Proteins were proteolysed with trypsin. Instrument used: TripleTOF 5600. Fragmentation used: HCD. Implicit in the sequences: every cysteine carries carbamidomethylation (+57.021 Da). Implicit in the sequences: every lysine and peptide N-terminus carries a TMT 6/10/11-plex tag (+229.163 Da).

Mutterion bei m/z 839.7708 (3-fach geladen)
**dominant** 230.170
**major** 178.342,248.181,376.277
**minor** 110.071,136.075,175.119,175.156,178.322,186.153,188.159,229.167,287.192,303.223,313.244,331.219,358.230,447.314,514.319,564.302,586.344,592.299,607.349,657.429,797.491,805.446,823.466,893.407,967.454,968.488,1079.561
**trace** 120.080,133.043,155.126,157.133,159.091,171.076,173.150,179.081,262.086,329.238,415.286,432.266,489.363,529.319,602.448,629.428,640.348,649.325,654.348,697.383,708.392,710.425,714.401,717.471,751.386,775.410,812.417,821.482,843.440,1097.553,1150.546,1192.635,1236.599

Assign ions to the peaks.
{"y1 +K": 376.277, "y2 +A": 447.314, "y3 +C": 607.349, "y4 +T": 708.392, "y5 +P": 805.446, "y7 +EY": 1097.553, "b1 +T": 331.219, "b2 +T": 432.266, "b3 +C": 592.299, "b5 +WD": 893.407, "b7(2+) +GK": 654.348, "b9(2+) +LE": 775.410, "y8-H2O": 1192.635, "a1": 303.223, "a3": 564.302, "immonium C(cam)": 133.043, "immonium Y": 136.075, "immonium W": 159.091, "cleaved tag": 230.170}

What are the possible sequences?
{"TTCWDGKLEYPTCAK": "90%"}